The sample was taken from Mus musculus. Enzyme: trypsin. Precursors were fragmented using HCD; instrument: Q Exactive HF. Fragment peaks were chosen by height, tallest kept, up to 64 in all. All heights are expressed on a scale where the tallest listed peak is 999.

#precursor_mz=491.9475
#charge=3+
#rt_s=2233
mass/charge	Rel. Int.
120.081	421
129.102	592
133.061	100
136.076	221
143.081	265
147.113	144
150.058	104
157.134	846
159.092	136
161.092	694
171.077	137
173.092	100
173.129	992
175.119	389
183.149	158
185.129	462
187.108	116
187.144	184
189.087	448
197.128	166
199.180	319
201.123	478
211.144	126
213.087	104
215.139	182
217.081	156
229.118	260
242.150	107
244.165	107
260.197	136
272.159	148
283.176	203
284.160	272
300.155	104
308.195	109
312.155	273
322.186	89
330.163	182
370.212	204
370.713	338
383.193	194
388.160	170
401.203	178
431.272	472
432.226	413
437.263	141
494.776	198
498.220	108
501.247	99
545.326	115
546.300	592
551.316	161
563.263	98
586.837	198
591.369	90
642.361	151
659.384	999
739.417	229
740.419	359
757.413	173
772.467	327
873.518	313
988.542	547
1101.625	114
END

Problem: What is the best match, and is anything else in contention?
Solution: TSIAIDTIIN(deam)QKR (99%)

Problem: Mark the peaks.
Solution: a_2 at 161.092, b_2-H2O at 171.077, y_1 at 175.119, b_2 at 189.087, int SIA at 272.159, b_3-H2O at 284.160, int AID at 300.155, int IDT-H2O at 312.155, int IDT at 330.163, int AIDT at 401.203, y_3 at 431.272, y_7++ at 437.263, y_8++ at 494.776, y_4 at 546.300, y_9++ at 551.316, y_10++ at 586.837, y_5-NH3 at 642.361, y_5 at 659.384, y_6 at 772.467, y_7 at 873.518, y_8 at 988.542, y_9 at 1101.625